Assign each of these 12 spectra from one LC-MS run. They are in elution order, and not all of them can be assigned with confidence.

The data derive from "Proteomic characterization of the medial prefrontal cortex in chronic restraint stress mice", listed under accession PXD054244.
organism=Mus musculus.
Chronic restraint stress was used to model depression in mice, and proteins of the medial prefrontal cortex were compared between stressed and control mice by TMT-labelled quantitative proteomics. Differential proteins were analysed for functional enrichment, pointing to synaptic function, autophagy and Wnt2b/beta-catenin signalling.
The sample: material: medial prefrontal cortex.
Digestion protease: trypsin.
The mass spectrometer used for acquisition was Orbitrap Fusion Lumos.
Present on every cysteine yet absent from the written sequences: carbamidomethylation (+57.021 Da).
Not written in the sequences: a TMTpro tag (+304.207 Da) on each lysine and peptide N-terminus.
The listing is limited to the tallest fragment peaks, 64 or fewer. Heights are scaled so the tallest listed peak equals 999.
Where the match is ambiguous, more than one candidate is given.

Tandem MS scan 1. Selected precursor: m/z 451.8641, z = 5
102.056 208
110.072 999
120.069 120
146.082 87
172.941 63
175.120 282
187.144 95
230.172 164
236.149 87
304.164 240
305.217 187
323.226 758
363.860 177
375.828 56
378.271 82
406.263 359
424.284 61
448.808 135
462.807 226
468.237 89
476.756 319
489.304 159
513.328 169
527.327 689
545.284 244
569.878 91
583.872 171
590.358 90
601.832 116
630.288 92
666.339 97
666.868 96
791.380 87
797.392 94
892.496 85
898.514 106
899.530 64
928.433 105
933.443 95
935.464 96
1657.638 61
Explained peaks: none made
ID: unknown

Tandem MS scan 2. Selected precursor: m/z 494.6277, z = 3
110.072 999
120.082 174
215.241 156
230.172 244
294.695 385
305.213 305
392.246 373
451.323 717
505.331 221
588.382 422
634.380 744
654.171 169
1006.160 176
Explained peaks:
451.32,y1
588.38,y2
294.70,y2++
392.25,b1
505.33,b2
634.38,b3
110.07,imm. H
ID: SLEPYHK (85%)

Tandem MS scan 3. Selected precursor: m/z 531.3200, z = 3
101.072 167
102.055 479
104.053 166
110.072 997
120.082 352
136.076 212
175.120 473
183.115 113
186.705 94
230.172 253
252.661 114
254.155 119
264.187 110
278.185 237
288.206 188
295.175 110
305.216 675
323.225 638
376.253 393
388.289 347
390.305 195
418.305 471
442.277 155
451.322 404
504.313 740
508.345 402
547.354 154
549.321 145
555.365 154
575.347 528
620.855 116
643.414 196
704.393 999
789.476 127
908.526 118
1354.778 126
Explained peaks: none made
ID: unidentified

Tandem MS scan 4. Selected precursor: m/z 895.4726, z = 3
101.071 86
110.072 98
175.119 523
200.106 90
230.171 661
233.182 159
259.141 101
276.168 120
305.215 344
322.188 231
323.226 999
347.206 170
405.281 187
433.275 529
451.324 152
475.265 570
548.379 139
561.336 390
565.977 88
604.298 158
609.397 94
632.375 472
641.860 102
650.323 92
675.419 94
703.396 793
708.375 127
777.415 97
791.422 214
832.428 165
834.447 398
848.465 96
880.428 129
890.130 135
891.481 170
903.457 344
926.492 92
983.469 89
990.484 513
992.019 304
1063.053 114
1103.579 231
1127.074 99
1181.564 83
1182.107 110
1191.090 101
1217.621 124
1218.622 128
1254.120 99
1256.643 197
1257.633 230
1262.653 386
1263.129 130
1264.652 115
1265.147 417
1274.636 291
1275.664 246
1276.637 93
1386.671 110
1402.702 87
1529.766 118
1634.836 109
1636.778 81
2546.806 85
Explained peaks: none made
ID: unassigned

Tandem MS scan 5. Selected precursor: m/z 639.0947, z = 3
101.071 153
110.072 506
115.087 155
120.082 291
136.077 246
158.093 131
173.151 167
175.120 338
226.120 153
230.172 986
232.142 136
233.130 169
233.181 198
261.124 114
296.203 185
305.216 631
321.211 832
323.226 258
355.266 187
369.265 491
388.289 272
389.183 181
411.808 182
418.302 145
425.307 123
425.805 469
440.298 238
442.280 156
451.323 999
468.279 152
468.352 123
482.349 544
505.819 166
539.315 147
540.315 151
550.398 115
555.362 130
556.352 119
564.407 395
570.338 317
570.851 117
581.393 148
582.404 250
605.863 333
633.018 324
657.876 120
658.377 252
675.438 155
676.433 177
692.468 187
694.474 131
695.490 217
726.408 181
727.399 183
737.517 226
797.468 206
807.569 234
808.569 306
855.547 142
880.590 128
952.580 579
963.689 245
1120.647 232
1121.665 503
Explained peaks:
451.32,y1
564.41,y2
692.47,y3
952.58,y5
737.52,b1
369.27,b1++
425.81,b2++
963.69,b3
482.35,b3++
676.43,b6++
675.44,y3-NH3
468.28,y5-NH3++
389.18,PYQ internal
101.07,imm. Q
136.08,imm. Y
305.22,whole tag
ID: KILPYQLK (85%)

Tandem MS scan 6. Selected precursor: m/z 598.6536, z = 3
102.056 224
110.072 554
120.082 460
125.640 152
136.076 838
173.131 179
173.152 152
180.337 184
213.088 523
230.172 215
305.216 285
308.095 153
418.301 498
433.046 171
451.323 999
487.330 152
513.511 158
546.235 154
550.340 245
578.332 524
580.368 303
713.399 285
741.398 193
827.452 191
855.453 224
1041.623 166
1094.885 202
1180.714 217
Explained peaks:
451.32,y1
580.37,y2
418.30,b1
578.33,b2
741.40,b3
550.34,a2
713.40,a3
213.09,PD internal
102.06,imm. E
120.08,imm. F
136.08,imm. Y
305.22,whole tag
ID: LCYNPDFEK (80%)

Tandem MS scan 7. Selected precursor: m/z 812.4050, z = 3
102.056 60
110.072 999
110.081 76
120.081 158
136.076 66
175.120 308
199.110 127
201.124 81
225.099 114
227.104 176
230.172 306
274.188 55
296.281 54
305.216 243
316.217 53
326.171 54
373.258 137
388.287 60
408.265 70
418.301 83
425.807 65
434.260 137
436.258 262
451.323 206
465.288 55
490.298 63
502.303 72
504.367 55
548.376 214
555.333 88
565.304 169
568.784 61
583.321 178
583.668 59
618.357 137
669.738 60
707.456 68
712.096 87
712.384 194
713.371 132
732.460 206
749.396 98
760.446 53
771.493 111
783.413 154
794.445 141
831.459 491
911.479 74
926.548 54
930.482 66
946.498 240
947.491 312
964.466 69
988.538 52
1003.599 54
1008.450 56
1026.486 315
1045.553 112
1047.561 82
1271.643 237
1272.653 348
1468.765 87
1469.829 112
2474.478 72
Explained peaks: none made
ID: no peptide assigned

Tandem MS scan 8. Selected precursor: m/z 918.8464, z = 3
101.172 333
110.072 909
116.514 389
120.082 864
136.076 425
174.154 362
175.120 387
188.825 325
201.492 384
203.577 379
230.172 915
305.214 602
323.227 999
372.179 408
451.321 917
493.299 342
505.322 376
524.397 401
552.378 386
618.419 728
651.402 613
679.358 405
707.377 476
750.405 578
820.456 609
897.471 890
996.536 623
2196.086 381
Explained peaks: none made
ID: not identified

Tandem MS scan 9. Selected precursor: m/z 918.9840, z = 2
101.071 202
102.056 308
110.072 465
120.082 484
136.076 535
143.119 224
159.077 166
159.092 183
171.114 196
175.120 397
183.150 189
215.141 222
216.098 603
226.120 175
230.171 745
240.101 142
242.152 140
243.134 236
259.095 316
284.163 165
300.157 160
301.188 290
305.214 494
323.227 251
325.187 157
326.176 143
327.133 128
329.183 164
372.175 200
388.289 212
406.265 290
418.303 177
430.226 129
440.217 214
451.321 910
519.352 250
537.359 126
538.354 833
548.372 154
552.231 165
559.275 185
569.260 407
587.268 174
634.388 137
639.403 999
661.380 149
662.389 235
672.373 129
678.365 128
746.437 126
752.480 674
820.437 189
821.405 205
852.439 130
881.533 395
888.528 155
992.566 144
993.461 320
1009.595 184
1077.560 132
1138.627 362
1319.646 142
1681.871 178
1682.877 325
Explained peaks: none made
ID: no reliable match

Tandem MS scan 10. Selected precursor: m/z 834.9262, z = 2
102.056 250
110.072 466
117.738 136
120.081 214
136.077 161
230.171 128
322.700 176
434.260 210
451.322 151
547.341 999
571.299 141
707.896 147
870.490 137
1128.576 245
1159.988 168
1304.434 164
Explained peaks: none made
ID: no reliable match

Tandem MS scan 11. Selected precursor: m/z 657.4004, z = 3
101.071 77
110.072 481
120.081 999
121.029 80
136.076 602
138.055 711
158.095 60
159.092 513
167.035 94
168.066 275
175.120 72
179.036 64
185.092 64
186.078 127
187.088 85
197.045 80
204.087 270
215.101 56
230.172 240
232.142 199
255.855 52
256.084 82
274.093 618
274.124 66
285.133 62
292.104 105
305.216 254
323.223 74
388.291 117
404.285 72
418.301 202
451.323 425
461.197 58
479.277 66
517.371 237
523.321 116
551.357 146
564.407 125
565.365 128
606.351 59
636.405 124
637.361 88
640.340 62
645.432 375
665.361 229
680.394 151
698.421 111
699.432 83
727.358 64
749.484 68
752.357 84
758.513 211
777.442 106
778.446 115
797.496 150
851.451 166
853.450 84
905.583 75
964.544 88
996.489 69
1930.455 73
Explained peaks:
451.32,y1
564.41,y2
418.30,b1
517.37,b2
645.43,b3
758.51,b4
905.58,b5
749.48,y4-NH3
101.07,imm. Q
120.08,imm. F
305.22,whole tag
ID: LVQLFPSDTTLK (90%)
Probably co-isolated: SSWWIINPDGGK (3+), giving y3 565.37, b3 665.36, y4 680.39, y5 777.44

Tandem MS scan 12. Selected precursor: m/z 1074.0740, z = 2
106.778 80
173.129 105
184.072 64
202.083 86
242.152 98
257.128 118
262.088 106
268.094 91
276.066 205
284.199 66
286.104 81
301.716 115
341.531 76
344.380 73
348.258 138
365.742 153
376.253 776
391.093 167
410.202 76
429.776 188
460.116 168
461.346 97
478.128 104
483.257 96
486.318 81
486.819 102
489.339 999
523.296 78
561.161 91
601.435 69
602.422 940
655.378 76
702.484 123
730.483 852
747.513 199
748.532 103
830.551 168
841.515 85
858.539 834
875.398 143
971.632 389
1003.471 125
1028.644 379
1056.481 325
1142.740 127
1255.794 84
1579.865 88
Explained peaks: none made
ID: unknown